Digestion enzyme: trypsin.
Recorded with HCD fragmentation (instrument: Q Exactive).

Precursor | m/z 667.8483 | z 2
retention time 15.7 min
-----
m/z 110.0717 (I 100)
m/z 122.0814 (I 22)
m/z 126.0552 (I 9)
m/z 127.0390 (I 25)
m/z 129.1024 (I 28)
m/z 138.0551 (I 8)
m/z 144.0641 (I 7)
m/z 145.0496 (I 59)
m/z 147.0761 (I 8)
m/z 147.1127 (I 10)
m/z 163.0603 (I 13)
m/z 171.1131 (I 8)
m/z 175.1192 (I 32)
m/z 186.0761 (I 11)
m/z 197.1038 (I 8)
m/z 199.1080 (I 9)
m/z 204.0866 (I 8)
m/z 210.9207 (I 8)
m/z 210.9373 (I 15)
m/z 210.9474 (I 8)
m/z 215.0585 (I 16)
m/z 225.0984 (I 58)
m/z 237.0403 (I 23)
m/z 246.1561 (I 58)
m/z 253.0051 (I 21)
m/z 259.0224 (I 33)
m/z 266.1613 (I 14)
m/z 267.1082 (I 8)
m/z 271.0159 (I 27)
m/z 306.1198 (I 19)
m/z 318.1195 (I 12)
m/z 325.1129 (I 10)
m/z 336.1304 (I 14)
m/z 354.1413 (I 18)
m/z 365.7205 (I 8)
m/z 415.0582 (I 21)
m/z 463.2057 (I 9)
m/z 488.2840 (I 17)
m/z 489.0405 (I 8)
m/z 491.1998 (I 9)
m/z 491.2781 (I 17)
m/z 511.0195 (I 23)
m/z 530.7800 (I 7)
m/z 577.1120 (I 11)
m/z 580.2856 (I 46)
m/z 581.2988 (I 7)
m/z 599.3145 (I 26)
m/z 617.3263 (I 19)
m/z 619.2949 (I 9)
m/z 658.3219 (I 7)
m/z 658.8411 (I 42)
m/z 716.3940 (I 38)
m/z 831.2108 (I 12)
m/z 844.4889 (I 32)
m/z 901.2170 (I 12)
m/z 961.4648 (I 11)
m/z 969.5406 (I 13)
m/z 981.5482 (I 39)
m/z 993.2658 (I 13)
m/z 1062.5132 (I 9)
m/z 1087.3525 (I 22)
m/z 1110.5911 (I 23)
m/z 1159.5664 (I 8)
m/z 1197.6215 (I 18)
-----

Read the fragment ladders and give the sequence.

Given a precursor m/z of 667.8483 and a charge of 2+, the neutral mass equals 1333.682 Da.

We read the y series from the C-terminus, starting from water plus a proton (19.018):
y1 175.1192: +156.1014 = R
y2 246.1561: +71.0369 = A
y4 488.2840: +242.1279 = a gap, perhaps E + L/I, or K + N
y5 617.3263: +129.0423 = E
y6 716.3940: +99.0677 = V
y7 844.4889: +128.0949 = K
y8 981.5482: +137.0593 = H
y9 1110.5911: +129.0429 = E
y10 1197.6215: +87.0304 = S
From the last y ion to the intact peptide (MH+): 137.07 = H

b ladder (N-terminus first), start = proton (1.007):
b2 225.0984: +224.0911 = a gap, perhaps H + S
b3 354.1413: +129.0429 = E
b4 491.1998: +137.0585 = H
b5 619.2949: +128.0951 = K

From these steps alone: HSEHKVE<242.1279>AR.

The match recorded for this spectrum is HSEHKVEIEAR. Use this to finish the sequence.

242.1279 Da is IE, whose residues add up to 242.127.
Whole peptide: calculated 1333.674 Da, measured 1333.682.

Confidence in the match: very high, 99%
Peak labels:
Imm-H	110.07
b2	225.10
y2	246.16
prec-H2O++	658.84
y8	981.55
y6	716.39
y7	844.49
y1	175.12
y10++	599.31
y9	1110.59
y5	617.33
y10	1197.62
b3	354.14
y4	488.28
y8++	491.28
b3-H2O	336.13
int HK	266.16
b5	619.29
b4	491.20
a4	463.21
a2	197.10
int EH	267.11